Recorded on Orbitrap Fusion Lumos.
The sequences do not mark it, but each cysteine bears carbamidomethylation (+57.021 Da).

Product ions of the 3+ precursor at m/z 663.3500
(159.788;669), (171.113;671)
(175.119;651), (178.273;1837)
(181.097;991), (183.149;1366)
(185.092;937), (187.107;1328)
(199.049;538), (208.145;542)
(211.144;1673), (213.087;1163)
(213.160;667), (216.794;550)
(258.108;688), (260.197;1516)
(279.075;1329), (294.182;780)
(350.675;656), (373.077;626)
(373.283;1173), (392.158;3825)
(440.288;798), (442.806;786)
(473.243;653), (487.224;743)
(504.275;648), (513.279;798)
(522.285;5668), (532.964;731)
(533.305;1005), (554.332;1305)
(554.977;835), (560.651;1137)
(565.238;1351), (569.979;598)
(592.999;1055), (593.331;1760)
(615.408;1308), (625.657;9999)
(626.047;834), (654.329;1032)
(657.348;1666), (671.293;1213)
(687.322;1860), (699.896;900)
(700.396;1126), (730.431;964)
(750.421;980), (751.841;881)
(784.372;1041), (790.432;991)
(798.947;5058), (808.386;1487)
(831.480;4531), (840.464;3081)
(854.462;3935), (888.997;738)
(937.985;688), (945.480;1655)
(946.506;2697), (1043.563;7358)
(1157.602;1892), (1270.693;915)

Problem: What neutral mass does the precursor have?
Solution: Applying (m/z − 1.00728) × 3 yields 1987.028 Da.

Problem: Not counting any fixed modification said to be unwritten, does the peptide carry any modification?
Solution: Yes, as follows: phosphorylation on T3.

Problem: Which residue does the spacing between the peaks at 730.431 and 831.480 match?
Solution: Peak-to-peak difference 101.049; matches threonine (T), residue mass 101.048.

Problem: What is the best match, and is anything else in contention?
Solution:
- LPT(+79.97)PTKLNPDTDLELIK, probability 99%

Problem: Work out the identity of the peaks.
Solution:
* 260.197 = y2
* 373.283 = y3
* 615.408 = y5
* 730.431 = y6
* 831.480 = y7
* 946.506 = y8
* 1043.563 = y9
* 522.285 = y9²⁺
* 1270.693 = y11
* 699.896 = y12²⁺
* 750.421 = y13²⁺
* 798.947 = y14²⁺
* 532.964 = y14³⁺
* 937.985 = y16²⁺
* 625.657 = y16³⁺
* 211.144 = b2
* 392.158 = b3
* 945.480 = b8
* 473.243 = b8²⁺
* 687.322 = b12²⁺
* 808.386 = b14²⁺
* 513.279 = y9-H2O²⁺
* 790.432 = y14-NH3²⁺
* 840.464 = y15-H3PO4²⁺
* 888.997 = y16-H3PO4²⁺
* 294.182 = b3-H3PO4
* 350.675 = b6-H2O²⁺
* 183.149 = a2
* 657.348 = parent-H2O³⁺
* 185.092 = internal PD-CO
* 213.087 = internal PD
* 279.075 = internal PT(+79.97)
* 440.288 = internal PTKL
* 554.332 = internal PTKLN
* 671.293 = internal PDTDLE
* 533.305 = y14³⁺ isotope
* 700.396 = y12²⁺ isotope